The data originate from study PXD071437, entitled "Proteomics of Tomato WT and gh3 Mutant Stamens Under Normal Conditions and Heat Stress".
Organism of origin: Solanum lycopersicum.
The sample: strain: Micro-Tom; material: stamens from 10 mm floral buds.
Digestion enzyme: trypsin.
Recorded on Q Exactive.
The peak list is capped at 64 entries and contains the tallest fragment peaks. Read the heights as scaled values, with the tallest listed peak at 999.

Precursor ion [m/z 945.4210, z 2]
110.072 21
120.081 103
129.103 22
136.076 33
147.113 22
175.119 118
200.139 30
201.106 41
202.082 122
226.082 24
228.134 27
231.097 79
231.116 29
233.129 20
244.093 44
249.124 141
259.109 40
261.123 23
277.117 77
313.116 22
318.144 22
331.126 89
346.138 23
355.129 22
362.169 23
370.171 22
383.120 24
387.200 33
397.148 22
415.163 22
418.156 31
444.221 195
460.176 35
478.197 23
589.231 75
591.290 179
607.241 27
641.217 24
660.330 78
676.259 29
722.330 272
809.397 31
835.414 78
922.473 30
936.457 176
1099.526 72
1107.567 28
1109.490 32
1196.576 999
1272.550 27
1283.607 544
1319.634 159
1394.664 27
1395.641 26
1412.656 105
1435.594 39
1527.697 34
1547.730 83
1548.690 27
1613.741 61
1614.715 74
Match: EFSNESPYTIMFGPDR
Estimated confidence: very high, 99%
Formula: C84H120N20O28S; Theoretical neutral mass: 1888.8302 Da; Protein match: Calnexin homolog (LOC101247033, A0A3Q7H039); Position in protein: 143-158; Precursor neutral mass: 1888.827 Da; Stretches of unproven order: E1-F2, S3-N4, P14-D15
Explained peaks: immonium F (120.08); immonium Y (136.08); y1+ (175.12); internal SN (202.08); internal NE-H2O (226.08); internal PY-CO (233.13); internal NE (244.09); a2+ (249.12); b2-H2O+ (259.11); internal PY (261.12); b2+ (277.12); internal SNE-H2O (313.12); internal SNE (331.13); b3-H2O+ (346.14); internal PYT (362.17); y3-NH3+ (370.17); y3+ (387.20); internal SNES (418.16); y4+ (444.22); b4-H2O+ (460.18); b4+ (478.20); b5-H2O+ (589.23); y5+ (591.29); b5+ (607.24); b6-H2O+ (676.26); y6+ (722.33); y7+ (835.41); y8+ (936.46); y9+ (1099.53); y10+ (1196.58); y11+ (1283.61); y12-NH3+ (1395.64); y12+ (1412.66); y14+ (1613.74)